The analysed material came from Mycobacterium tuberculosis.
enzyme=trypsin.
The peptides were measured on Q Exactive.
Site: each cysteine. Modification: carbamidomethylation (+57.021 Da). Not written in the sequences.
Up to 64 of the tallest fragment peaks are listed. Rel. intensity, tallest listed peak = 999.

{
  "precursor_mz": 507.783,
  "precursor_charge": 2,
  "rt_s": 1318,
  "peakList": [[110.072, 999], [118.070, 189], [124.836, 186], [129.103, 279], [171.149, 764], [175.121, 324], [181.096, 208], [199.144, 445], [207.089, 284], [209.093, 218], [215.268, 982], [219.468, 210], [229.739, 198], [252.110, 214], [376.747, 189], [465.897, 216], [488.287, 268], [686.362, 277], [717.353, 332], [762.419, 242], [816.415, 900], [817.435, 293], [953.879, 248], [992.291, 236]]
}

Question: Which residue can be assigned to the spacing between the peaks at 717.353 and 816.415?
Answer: The gap amounts to 99.062; the matching residue is valine (V) at residue mass 99.068.

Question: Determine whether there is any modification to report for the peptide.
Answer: Negative.

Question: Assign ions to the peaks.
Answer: 171.149 = a2, 175.121 = y1, 199.144 = b2, 488.287 = y4, 717.353 = y6, 816.415 = y7

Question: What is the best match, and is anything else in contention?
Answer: VVVNDDVVR, very high, 99%